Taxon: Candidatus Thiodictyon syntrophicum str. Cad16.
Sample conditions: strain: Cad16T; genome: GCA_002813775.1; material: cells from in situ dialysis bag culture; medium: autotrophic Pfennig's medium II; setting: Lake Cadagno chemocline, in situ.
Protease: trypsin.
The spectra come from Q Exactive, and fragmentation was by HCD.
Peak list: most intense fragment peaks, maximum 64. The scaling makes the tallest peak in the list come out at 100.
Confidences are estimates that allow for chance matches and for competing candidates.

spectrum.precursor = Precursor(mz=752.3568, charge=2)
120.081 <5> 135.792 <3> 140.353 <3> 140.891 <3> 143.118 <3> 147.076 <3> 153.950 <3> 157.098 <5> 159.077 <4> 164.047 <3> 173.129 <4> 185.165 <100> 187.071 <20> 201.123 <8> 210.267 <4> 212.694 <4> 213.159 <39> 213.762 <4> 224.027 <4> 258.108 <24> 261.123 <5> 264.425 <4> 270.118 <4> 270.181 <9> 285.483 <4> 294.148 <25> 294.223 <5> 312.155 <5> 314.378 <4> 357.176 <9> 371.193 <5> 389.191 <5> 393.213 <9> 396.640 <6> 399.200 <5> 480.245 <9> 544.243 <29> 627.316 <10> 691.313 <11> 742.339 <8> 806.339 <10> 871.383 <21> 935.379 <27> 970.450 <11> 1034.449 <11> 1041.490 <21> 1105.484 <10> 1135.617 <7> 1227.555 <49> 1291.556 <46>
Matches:
* LVGEAVEDFSYM[+15.9949]K	99%
Mods: oxidation on M12; Molecular formula: C67H102N14O23S; Monoisotopic mass: 1502.6963 Da; Precursor error: +1.8 ppm; Backbone bonds with an ion: 9 of 12; From protein: Ni/Fe hydrogenase subunit alpha (THSYN_09530, A0A2K8U6F4); Position in protein: 263-275; Organism: Candidatus Thiodictyon; Precursor neutral mass: 1502.699 Da
Fragment ions: a2 185.165, y11-CH4SO 1227.555, y11 1291.556, b2 213.159, y4 544.243, y7 935.379, y2 294.148, internal GEA 258.108, y9-CH4SO 1041.490, y7-CH4SO 871.383, internal GE 187.071, y5 691.313, y8 1034.449, y8-CH4SO 970.450, y5-CH4SO 627.316, y9 1105.484, y6 806.339, b3 270.181, y4-CH4SO 480.245, internal VGEA 357.176, y3-CH4SO 393.213, y6-CH4SO 742.339, imm F 120.081, internal VG 157.098, internal GE-CO 159.077